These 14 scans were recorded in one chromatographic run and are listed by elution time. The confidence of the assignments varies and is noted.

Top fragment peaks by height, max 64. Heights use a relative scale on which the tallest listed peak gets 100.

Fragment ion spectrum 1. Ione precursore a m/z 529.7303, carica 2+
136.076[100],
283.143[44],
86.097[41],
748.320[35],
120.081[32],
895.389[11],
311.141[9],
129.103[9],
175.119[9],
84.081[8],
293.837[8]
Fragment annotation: y1 +R = 175.119; y6 = 748.320; y7 +F = 895.389; b2 +YF = 311.141; a2 = 283.143; immonium F = 120.081; immonium Y = 136.076
Call: YFENSQDR (strong)
Source protein: 30S ribosomal protein S21 (THAPSDRAFT_31446, B8BSD7)

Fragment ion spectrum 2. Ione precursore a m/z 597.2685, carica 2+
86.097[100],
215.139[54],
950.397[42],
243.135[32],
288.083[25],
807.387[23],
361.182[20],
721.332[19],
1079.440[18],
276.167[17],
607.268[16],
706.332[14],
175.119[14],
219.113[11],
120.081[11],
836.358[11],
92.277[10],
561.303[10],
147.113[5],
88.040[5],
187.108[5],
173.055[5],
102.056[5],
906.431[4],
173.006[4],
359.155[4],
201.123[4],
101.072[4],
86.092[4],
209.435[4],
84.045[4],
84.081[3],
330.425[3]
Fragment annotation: y1 +R = 175.119; y2 +T = 276.167; y5 +TDD = 607.268; y6 +V = 706.332; y7 +T = 807.387; b2 +GD = 173.055; b3 +D = 288.083; immonium D = 88.040
Call: GDDVTVTDDTR (very strong)
Source protein: Phosphoglycerate kinase (PGK1, B8BXW2)
Probable second peptide in the scan: IENDC[Carbamidomethyl]SIGER [z=2] - b2 = 243.135; y3 = 361.182; y6 = 721.332; y7 = 836.358; y8 = 950.397; y9 = 1079.440

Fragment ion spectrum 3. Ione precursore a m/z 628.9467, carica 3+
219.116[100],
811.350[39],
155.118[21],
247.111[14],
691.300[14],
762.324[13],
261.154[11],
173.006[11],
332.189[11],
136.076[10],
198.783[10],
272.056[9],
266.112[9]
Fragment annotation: y2 +NK = 261.154; y3 +A = 332.189; y7 = 762.324; b2 +M[Oxidation]V = 247.111; y14-NH3^2+ = 811.350; a2 = 219.116; immonium Y = 136.076
Call: M[Oxidation]VQEAEQYKAEDDANK (strong)
Source protein: Heat shock protein 70 (hsp70, B8C635)

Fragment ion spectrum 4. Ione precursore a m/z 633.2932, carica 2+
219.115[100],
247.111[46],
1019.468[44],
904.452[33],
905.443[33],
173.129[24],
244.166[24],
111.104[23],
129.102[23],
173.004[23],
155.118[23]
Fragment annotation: y2 +PK = 244.166; y9 = 904.452; y10 +D = 1019.468; b2 +M[Oxidation]V = 247.111; y1-H2O = 129.102; a2 = 219.115
Call: M[Oxidation]VDPSNAGYAPK (strong)
Source protein: Carbamoyl phosphate synthase arginine-specific large chain (THAPSDRAFT_40323, B8BZG0)

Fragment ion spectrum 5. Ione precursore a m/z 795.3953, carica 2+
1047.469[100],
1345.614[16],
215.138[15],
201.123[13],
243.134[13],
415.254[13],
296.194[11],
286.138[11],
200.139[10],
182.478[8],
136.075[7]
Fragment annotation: y9 = 1047.469; b2 +IS = 201.123; b4 +LT = 415.254; b3-H2O = 296.194; int(LT) = 215.138
Call: ISLTQPVC[Carbamidomethyl]TQEGEK (weak)

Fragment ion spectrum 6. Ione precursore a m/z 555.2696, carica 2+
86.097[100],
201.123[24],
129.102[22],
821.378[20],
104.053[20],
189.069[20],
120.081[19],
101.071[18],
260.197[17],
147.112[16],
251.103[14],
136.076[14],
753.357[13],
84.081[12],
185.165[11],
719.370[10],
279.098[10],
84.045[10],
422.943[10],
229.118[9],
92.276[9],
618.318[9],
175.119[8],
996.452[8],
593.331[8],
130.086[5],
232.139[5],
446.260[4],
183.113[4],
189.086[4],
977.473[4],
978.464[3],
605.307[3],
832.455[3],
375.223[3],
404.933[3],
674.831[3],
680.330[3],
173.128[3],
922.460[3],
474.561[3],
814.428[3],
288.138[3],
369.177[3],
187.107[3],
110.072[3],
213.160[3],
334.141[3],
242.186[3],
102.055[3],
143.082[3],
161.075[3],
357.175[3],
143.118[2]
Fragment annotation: y1 +K = 147.112; y2 +L = 260.197; y3 +D = 375.223; y4 +A = 446.260; y5 +F = 593.331; y6 +C[Carbamidomethyl] = 753.357; y8 +DQ = 996.452; b2 +LD = 229.118; b3 +Q = 357.175; y1-H2O = 129.102; y1-NH3 = 130.086; y2-H2O = 242.186; a2 = 201.123; int(FAD) = 334.141; immonium Q-NH3 = 84.045; immonium K-NH3 = 84.081; immonium L/I = 86.097; immonium Q = 101.071; immonium F = 120.081
Call: LDQC[Carbamidomethyl]FADLK (very strong)
Source protein: fructose-bisphosphate aldolase (ALDO2, B8BXS1)

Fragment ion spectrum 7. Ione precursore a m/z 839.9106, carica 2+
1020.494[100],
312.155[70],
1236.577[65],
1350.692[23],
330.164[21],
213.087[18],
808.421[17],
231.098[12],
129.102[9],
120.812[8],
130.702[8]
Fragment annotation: y7 = 808.421; y9 +PD = 1020.494; y11 +SE = 1236.577; b2 +ET = 231.098; b3 +V = 330.164; y1-H2O = 129.102; b2-H2O = 213.087; b3-H2O = 312.155
Call: ETVLSEPDTVEFGQK (strong)
Source protein: Uncharacterized protein (THAPSDRAFT_6139, B8C5N8)

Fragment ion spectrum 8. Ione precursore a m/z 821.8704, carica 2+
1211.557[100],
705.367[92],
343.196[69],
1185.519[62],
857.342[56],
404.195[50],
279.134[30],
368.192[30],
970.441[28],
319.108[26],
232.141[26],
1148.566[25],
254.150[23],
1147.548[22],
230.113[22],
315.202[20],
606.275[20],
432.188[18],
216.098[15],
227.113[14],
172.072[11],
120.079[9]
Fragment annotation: y2 +GR = 232.141; y6 = 705.367; y10 = 1211.557; y10^2+ = 606.275; b3 +GGG = 172.072; b4 +M[Oxidation] = 319.108; b5 +L = 432.188; y10-CH4SO = 1147.548; b5-CH4SO = 368.192; a5 = 404.195; immonium F = 120.079
Call: GGGM[Oxidation]LPFM[Oxidation]DPNVYGR (strong)
Source protein: Uncharacterized protein (THAPSDRAFT_22483, B8C0M3)

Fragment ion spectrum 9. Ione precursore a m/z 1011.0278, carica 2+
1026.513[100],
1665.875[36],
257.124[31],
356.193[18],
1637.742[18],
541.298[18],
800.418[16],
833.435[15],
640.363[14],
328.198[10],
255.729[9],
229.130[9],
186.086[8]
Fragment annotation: y8 = 800.418; y10 +PE = 1026.513; y16 = 1665.875; y16^2+ = 833.435; b3 +AGG = 186.086; b4 +A = 257.124; b5 +V = 356.193; a4 = 229.130; a5 = 328.198; int(PTTLQ) = 541.298; int(PTTLQV) = 640.363
Call: AGGAVPTTLQVPEPDAEVAAK (strong)
Source protein: Nitrate/nitrite transporter (NRT2, B5YNF5)

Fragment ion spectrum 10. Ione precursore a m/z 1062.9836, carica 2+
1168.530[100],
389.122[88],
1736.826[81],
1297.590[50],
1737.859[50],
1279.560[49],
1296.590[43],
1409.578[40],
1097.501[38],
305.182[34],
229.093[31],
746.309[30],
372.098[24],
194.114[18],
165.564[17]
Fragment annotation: y3 +TGK = 305.182; y11 = 1097.501; y12 +A = 1168.530; y13 +Q = 1296.590; y17 = 1736.826; b2 +NN = 229.093; b3 +C[Carbamidomethyl] = 389.122; y13-NH3 = 1279.560; b3-NH3 = 372.098; y13 iso1 = 1297.590
Call: NNC[Carbamidomethyl]PVMIQASNGGAQFMTGK (strong)
Source protein: fructose-bisphosphate aldolase (THAPSDRAFT_270288, B8C631)

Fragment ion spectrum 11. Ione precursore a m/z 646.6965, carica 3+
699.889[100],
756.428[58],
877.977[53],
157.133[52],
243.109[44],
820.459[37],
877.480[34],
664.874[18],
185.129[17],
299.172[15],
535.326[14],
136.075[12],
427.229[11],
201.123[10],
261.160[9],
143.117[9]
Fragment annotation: y10^2+ = 535.326; y13^2+ +AEE = 699.889; y14^2+ +L = 756.428; y15^2+ +Q = 820.459; y16^2+ +N = 877.480; b2 +AL = 185.129; b3 +N = 299.172; b4 +Q = 427.229; a2 = 157.133; int(NQ) = 243.109; y16^2+ iso1 = 877.977
Call: ALNQLAEEGVIRPVSVSR (strong)
Source protein: 40S ribosomal protein S25 (RS25, B8CCQ5)

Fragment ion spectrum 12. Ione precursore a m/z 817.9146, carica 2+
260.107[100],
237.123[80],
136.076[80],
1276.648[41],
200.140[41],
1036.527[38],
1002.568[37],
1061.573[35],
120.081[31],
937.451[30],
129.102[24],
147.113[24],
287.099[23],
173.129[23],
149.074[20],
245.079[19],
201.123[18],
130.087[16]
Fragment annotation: y1 +K = 147.113; y11 = 1061.573; y14 +SGA = 1276.648; b2 +MQ = 260.107; y1-H2O = 129.102; y1-NH3 = 130.087
Call: MQVSGAGIGETVAGVMK (strong)
Source protein: Mitochondrial carrier protein (THAPSDRAFT_21069, B8BSF4)

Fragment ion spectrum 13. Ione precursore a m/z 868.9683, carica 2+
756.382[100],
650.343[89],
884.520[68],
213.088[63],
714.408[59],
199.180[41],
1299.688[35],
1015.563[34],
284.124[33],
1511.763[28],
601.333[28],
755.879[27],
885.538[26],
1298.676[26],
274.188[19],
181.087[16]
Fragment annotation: y2 +VR = 274.188; y5 +TPE = 601.333; y6 +I = 714.408; y8 +GI = 884.520; y9 +M = 1015.563; y12 +PAD = 1298.676; y14^2+ +PD = 755.879; a2 = 199.180; int(PD) = 213.088; int(DPA) = 284.124; y12 iso1 = 1299.688
Call: LIPDPADMGIITPEVR (strong)
Source protein: Major facilitator superfamily (MFS) profile domain-containing protein (THAPSDRAFT_22565, B8C1V2)

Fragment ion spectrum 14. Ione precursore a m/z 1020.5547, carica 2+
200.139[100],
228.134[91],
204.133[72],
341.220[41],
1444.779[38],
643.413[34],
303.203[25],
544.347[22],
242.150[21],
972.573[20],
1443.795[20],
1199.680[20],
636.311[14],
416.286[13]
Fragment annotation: y2 +GK = 204.133; y3 +V = 303.203; y4 +L = 416.286; y5 +Q = 544.347; y6 +V = 643.413; y9 +SEI = 972.573; y11 +NL = 1199.680; y13 +ED = 1443.795; b2 +NI = 228.134; b3 +L = 341.220; a2 = 200.139; int(LQ) = 242.150
Call: NILQQEDNLSEIVQLVGK (very strong)

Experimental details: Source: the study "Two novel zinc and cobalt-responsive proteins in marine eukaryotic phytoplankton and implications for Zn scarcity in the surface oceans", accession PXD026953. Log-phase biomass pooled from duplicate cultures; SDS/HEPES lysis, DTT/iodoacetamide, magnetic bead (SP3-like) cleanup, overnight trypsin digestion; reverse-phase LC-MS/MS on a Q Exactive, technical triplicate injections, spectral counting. Recorded for this sample: organism: Thalassiosira pseudonana; strain: CCMP1335; material: whole cells; treatment: zinc added (no cobalt); time: log phase; medium: EDTA-buffered trace metal seawater medium. For digestion, trypsin was used. Which instrument? Q Exactive.